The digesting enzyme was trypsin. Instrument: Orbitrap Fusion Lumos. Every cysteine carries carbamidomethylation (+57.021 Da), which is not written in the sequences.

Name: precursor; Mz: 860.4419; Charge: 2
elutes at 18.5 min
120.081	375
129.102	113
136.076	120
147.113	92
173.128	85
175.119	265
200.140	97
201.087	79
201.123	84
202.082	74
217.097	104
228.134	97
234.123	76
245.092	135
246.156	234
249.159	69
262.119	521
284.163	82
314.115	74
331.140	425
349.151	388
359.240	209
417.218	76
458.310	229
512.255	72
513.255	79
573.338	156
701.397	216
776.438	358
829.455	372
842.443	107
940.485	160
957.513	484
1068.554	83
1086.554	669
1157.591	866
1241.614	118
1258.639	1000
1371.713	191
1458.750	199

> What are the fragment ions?
ion	m/z
y1	175.119
y2	246.156
y3	359.240
y4	458.310
y5	573.338
y6	701.397
y7	829.455
y8	957.513
y9	1086.554
y10	1157.591
y11	1258.639
y12	1371.713
y13	1458.750
b2	262.119
b3	349.151
y8-NH3	940.485
y9-H2O	1068.554
y11-NH3	1241.614
b2-NH3	245.092
b3-H2O	331.140
a2	234.123
internal SL-CO	173.128
internal AE	201.087
internal SL	201.123
internal NS	202.082
F immonium	120.081

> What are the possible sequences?
1. FNSLTAEQQQDVIAR, probability 90%

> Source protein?
Formate acetyltransferase (VC_1866, Q9KQY1), residues 767 to 781.